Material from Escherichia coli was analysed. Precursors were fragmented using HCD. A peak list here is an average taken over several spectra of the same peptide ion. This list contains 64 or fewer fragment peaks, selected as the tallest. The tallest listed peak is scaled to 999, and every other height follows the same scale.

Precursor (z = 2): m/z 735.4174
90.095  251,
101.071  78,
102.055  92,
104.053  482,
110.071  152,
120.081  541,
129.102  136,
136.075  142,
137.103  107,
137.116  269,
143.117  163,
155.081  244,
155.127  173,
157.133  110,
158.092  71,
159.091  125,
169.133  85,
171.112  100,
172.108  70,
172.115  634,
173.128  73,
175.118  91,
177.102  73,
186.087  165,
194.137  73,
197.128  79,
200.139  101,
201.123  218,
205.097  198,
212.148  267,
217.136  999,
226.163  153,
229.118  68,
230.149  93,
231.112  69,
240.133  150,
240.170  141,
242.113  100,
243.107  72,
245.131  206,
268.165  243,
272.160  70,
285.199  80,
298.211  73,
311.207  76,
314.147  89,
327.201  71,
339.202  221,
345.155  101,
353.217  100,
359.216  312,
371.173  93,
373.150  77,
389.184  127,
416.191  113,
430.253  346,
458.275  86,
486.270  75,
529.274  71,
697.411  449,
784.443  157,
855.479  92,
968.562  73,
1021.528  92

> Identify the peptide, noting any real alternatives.
MISGILASPGIAFGK[+8.0142]
Est. probability: 99%

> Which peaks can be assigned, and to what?
104.053: imm. M | 120.081: imm. F | 137.116: y1-H2O | 143.117: int. GI-CO | 155.081: int. PG | 155.127: y1 | 171.112: int. GI | 173.128: int. IS-CO | 177.102: int. FG-CO | 194.137: y2-H2O | 201.123: int. IS | 205.097: int. FG | 212.148: y2 | 217.136: a2 | 242.113: int. SPG | 245.131: b2 | 268.165: int. PGI | 272.160: int. LAS | 298.211: int. ILA | 339.202: int. PGIA | 359.216: y3 | 371.173: b4-H2O | 389.184: b4 | 430.253: y4 | 486.270: int. PGIAF | 697.411: y7 | 784.443: y8 | 855.479: y9 | 968.562: y10

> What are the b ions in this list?
b2 and b4.